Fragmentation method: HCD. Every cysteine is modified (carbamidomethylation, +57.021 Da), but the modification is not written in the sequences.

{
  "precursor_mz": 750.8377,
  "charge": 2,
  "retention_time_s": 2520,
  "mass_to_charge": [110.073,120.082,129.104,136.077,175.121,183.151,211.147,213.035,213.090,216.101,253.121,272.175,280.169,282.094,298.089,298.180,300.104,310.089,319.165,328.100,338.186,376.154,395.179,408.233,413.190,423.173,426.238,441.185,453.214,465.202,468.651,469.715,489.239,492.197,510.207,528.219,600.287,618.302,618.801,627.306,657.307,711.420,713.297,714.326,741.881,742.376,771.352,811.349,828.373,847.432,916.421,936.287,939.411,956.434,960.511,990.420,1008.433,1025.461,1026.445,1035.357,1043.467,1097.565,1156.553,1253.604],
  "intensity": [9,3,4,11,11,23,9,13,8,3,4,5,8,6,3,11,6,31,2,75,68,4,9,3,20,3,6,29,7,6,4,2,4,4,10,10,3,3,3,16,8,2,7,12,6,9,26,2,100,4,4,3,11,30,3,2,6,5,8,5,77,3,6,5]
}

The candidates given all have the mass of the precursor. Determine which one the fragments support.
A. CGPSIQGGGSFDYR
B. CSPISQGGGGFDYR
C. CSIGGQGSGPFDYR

Candidate B: CSPISQGGGGFDYR. Tally of matched b and y ions: 4 for A, 13 for B and 7 for C.

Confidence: 99%
Marked peaks:
175.121,y_1 +R
338.186,y_2 +Y
453.214,y_3 +D
600.287,y_4 +F
657.307,y_5 +G
714.326,y_6 +G
771.352,y_7 +G
828.373,y_8 +G
956.434,y_9 +Q
1043.467,y_10 +S
1156.553,y_11 +I
1253.604,y_12 +P
627.306,y_12^2
811.349,y_8-17
939.411,y_9-17
469.715,y_9-18^2
1025.461,y_10-18
1026.445,y_10-17
618.302,y_12-18^2
713.297,b_7-17
183.151,PI-28 internal
211.147,PI internal
216.101,SQ internal
280.169,SPI-18 internal
298.180,SPI internal
426.238,PISQ internal
120.082,imm(F)
136.077,imm(Y)
618.801,y_12-18^2+i